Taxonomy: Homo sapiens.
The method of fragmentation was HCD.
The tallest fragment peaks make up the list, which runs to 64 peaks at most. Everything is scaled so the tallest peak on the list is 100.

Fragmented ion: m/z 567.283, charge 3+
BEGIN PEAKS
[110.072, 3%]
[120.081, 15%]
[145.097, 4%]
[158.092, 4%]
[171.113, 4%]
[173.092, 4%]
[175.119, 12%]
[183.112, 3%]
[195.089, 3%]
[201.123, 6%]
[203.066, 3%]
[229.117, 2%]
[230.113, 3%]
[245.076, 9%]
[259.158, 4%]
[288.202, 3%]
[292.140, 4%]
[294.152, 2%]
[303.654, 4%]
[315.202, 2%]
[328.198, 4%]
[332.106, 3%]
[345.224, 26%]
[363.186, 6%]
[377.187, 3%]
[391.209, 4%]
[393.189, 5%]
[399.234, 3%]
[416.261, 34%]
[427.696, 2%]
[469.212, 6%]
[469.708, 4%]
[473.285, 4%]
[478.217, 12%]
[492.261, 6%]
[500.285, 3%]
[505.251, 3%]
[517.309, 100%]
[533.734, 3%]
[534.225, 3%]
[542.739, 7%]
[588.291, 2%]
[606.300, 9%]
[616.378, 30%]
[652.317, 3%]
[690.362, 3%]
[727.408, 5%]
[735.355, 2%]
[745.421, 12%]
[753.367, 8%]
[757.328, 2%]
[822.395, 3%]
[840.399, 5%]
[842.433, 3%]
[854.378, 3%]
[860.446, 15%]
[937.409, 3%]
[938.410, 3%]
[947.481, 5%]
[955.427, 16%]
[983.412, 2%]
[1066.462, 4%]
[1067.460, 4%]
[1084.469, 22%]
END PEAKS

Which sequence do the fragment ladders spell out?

Neutral precursor mass: 1698.827 Da, from m/z 567.283 at charge 3+.

y ladder from the C-terminus, baseline water + proton = 19.018:
y1 175.119: +156.101 = R
y2 288.202: +113.083 = L/I
y3 345.224: +57.022 = G
y4 416.261: +71.037 = A
y5 517.309: +101.048 = T
y6 616.378: +99.069 = V
y7 745.421: +129.043 = E
y8 860.446: +115.025 = D
y9 947.481: +87.035 = S
Subtract the last y ion from the whole peptide (MH+): 752.35 = an unassigned stretch

The b series goes from the N-terminus, and its starting value is a proton (1.007):
b ion 393.189: +392.182 = an unassigned stretch
b ion 492.261: +99.072 = V
b ion 606.300: +114.039 = N
b ion 753.367: +147.067 = F
b ion 840.399: +87.032 = S
b ion 955.427: +115.028 = D
b ion 1084.469: +129.042 = E

What the steps support is [gap 392.182]VNFSDEVTAGLR; they leave the rest open. Mass does not tell L from I, so L stands for either.

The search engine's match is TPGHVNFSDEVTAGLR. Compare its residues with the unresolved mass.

392.182 = TPGH (calculated 392.181)
Calculated mass 1698.833 Da; observed 1698.827 Da.

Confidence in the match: secure
Labelled peaks:
110.072,imm H
120.081,imm F
145.097,internal-TA-CO
158.092,y1-NH3
171.113,a2
173.092,internal-TA
175.119,y1
183.112,internal-VT-H2O
195.089,internal-GH
201.123,internal-VT
203.066,internal-SD
229.117,internal-EV
230.113,internal-TAG
245.076,internal-DE
259.158,y5++
288.202,y2
292.140,internal-PGH
303.654,b6++
328.198,y3-NH3
345.224,y3
377.187,b7++
391.209,internal-PGHV
393.189,b4
399.234,y4-NH3
416.261,y4
469.212,b9-H2O++
469.708,b9-NH3++
478.217,b9++
492.261,b5
500.285,y5-NH3
505.251,internal-PGHVN
517.309,y5
533.734,b10-H2O++
534.225,b10-NH3++
542.739,b10++
588.291,b6-H2O
606.300,b6
616.378,y6
652.317,internal-PGHVNF
727.408,y7-H2O
735.355,b7-H2O
745.421,y7
753.367,b7
822.395,b8-H2O
840.399,b8
842.433,y8-H2O
860.446,y8
937.409,b9-H2O
938.410,b9-H2O M+1
947.481,y9
955.427,b9
1066.462,b10-H2O
1067.460,b10-H2O M+1
1084.469,b10